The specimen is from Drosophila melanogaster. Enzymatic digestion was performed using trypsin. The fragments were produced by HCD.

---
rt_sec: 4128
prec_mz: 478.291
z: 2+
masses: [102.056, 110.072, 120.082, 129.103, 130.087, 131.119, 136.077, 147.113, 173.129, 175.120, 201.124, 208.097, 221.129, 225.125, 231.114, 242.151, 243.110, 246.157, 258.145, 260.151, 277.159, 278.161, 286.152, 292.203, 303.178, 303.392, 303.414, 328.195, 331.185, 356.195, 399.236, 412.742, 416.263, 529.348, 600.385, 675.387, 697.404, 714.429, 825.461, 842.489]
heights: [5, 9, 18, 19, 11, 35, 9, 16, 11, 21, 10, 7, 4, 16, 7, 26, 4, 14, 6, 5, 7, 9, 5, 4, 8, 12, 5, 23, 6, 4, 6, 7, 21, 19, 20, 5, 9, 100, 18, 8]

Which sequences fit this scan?
#1 LQNAILQR	0.99

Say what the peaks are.
mz,ion
175.120,y1
225.125,b2-NH3
242.151,b2
243.110,QN internal
286.152,y2-NH3
303.178,y2
328.195,a3
356.195,b3
399.236,y3-NH3
416.263,y3
529.348,y4
600.385,y5
697.404,y6-NH3
714.429,y6
825.461,y7-NH3
842.489,y7

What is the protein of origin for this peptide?
peptidyl-tRNA hydrolase (Dmel\CG17327, Q9VG06), residues 60 to 67.

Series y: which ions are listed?
y1, y2, y3, y4, y5, y6 and y7.

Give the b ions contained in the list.
b2 and b3.

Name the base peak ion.
The signal at m/z 714.429 is annotated y6: the last 6 residues (NAILQR), charge 1+.